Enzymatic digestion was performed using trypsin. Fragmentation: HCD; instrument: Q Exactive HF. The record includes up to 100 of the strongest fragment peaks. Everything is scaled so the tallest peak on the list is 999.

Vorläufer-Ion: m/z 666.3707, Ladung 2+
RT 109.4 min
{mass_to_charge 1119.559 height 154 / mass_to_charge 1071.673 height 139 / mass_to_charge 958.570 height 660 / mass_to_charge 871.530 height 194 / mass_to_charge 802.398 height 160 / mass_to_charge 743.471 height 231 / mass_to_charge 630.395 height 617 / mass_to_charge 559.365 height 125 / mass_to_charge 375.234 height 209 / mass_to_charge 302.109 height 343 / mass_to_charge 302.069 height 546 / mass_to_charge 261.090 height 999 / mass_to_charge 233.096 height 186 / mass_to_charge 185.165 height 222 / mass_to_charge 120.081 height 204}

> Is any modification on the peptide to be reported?
No, nothing to report.

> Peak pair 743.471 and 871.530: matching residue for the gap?
A gap of 128.059 fits glutamine (Q), residue mass 128.059.

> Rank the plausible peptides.
MEISQLAAIISR
Conf.: firm, 99%

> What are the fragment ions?
375.234 y3, 559.365 y5, 630.395 y6, 743.471 y7, 871.530 y8, 958.570 y9, 1071.673 y10, 261.090 b2, 233.096 a2